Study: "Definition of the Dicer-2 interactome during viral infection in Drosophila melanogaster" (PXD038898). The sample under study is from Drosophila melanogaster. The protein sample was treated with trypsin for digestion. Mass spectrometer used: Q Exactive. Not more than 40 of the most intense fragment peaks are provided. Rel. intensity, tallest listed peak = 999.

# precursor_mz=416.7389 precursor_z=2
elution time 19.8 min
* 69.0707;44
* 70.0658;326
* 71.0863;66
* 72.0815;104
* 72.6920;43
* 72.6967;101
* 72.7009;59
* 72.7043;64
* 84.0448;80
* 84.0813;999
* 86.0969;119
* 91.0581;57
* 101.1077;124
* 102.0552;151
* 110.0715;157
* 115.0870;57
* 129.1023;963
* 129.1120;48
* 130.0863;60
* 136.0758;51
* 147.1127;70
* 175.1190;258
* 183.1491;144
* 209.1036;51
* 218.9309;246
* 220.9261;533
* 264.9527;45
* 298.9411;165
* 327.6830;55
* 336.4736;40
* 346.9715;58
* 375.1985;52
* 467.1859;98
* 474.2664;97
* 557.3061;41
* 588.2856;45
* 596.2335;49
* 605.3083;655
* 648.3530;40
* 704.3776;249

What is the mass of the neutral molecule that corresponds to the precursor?
Computed: 831.463 Da. Method: (m/z − 1.00728) × 2.

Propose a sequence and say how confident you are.
KVMVAER (confidence 99%)

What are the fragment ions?
imm V = 72.0815; imm E-H2O = 84.0448; imm K-NH3 = 84.0813; a1 = 101.1077; imm E = 102.0552; imm R = 129.1120; y1 = 175.1190; y3 = 375.1985; y4 = 474.2664; y5-NH3 = 588.2856; y5 = 605.3083; y6 = 704.3776